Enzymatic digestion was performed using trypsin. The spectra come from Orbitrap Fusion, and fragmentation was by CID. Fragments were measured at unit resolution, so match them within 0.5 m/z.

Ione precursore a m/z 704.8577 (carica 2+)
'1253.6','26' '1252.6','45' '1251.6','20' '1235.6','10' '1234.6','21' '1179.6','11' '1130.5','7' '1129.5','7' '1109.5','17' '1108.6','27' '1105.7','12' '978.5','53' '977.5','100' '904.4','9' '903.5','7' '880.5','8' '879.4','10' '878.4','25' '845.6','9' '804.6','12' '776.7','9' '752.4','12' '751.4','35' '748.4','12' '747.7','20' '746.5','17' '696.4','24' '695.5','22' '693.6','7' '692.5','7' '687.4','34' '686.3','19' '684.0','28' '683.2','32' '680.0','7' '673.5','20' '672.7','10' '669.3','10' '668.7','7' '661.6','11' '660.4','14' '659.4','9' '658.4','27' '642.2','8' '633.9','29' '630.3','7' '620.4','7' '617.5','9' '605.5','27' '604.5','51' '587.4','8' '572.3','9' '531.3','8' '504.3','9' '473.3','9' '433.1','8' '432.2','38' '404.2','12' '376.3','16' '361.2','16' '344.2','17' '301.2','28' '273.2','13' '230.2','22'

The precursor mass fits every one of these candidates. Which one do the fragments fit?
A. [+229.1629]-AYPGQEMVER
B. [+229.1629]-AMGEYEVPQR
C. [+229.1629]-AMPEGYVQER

C, sequence [+229.1629]-AMPEGYVQER. b and y ion matches: 6 for A, 5 for B and 12 for C.

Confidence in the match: confident
Fragment assignments: 531.3 -> y_4 | 751.4 -> y_6 | 376.3 -> y_6 2+ | 977.5 -> y_8 | 1108.6 -> y_9 | 301.2 -> b_1 | 658.4 -> b_4 | 878.4 -> b_6 | 1105.7 -> b_8 | 1234.6 -> b_9 | 273.2 -> a_1 | 404.2 -> a_2 | 630.3 -> a_4 | 687.4 -> a_5 | 432.2 -> y_3 or b_2 | 659.4 -> b_4 isotope | 752.4 -> y_6 isotope | 879.4 -> b_6 isotope | 978.5 -> y_8 isotope | 1109.5 -> y_9 isotope | 1235.6 -> b_9 isotope